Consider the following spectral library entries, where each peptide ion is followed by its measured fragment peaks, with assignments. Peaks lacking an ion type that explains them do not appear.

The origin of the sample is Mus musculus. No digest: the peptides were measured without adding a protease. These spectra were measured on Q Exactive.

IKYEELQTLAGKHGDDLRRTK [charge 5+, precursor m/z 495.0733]
  102.055 [109] (imm. E)
  110.071 [179] (imm. H)
  129.066 [56] (int AG)
  129.102 [861] (y1-H2O)
  130.086 [73] (y1-NH3)
  136.076 [371] (imm. Y)
  147.113 [93] (y1)
  187.144 [182] (int TL-CO)
  215.139 [93] (int TL)
  265.118 [76] (int YE-CO)
  293.113 [67] (int YE)
  385.219 [60] (int DLR)
  422.157 [69] (int YEE)
  586.323 [57] (b10-H2O 2+)
  645.319 [67] (b5-H2O)
  656.416 [51] (y5-NH3)
  663.334 [217] (b5)
  673.444 [819] (y5)
  776.417 [70] (b6)
  788.473 [92] (y6)
  960.523 [101] (y8)
  1097.577 [364] (y9)
  1282.701 [410] (y11)
  1353.733 [1000] (y12)
  1466.812 [333] (y13)
  1567.860 [564] (y14)
  1677.897 [417] (y15-H2O)
Conf.: very strong, 99%

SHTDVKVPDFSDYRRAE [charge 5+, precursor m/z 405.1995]
  110.071 [93] (imm. H)
  120.081 [959] (imm. F)
  136.076 [198] (imm. Y)
  213.088 [101] (int PD)
  225.098 [280] (b2)
  339.171 [48] (y5-NH3 2+)
  441.171 [128] (b4)
  540.240 [116] (b5)
  579.764 [25] (y9 2+)
  668.335 [77] (b6)
  694.361 [1000] (y5)
  749.391 [218] (b7-H2O)
  809.385 [345] (y6)
  896.421 [960] (y7)
  961.470 [94] (b9-H2O)
  979.487 [259] (b9)
  1043.488 [527] (y8)
Conf.: very strong, 99%

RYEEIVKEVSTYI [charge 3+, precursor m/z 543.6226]
  102.055 [121] (imm. E)
  132.101 [436] (y1)
  136.075 [1000] (imm. Y)
  295.164 [101] (y2)
  578.251 [112] (b4)
  617.319 [67] (b10 2+)
  691.337 [260] (b5)
  762.411 [99] (a6)
  790.405 [615] (b6)
  918.497 [68] (b7)
  1047.545 [110] (b8)
  1146.608 [135] (b9)
  1316.675 [112] (b11-H2O)
  1334.681 [92] (b11)
  1497.747 [46] (b12)
Conf.: very strong, 99%

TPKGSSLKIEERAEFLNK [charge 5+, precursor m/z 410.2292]
  102.055 [90] (imm. E)
  120.081 [405] (imm. F)
  129.102 [843] (y1-H2O)
  130.086 [82] (y1-NH3)
  147.113 [124] (y1)
  171.113 [25] (a2)
  173.128 [84] (int SL-CO)
  201.123 [24] (int SL)
  226.154 [53] (int PK)
  261.155 [88] (y2)
  406.823 [26] (prec-NH3 5+)
  509.612 [48] (b14 3+)
  568.294 [87] (y9 2+)
  617.010 [42] (y16 3+)
  1006.528 [53] (y8)
  1248.658 [180] (y10)
  1489.819 [43] (y12)
  1720.926 [327] (y15)
  1849.015 [308] (y16)
  1928.060 [192] (y17-H2O)
  1946.064 [1000] (y17)
Conf.: very strong, 99%

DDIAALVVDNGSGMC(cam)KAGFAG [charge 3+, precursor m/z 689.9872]
  120.081 [1000] (imm. F)
  133.042 [62] (imm. C(cam))
  143.081 [63] (int AA)
  147.077 [367] (y2)
  157.134 [111] (int IA-CO)
  171.149 [175] (int VV-CO)
  185.129 [254] (int IA)
  185.165 [149] (int LV-CO)
  199.143 [85] (int VV)
  201.124 [144] (int DI-CO)
  203.067 [122] (a2)
  213.159 [130] (int LV)
  219.113 [84] (int FA)
  229.118 [97] (int DI)
  231.061 [312] (b2)
  256.165 [376] (int IAA)
  276.134 [87] (y3-H2O)
  284.197 [132] (int ALV)
  289.135 [121] (int C(cam)K)
  300.154 [67] (int DIA)
  316.152 [135] (a3)
  344.145 [616] (b3)
  355.234 [222] (int AALV)
  371.195 [111] (int DIAA)
  415.183 [404] (b4)
  458.223 [125] (a5)
  468.207 [91] (b5-H2O)
  486.220 [638] (b5)
  550.300 [215] (y6)
  599.303 [432] (b6)
  698.375 [159] (b7)
  710.329 [338] (y7)
  841.353 [69] (y8)
  898.383 [326] (y9)
  985.418 [114] (y10)
  1042.438 [124] (y11)
  1271.524 [133] (y13)
  1370.557 [85] (y14)
Conf.: very strong, 99%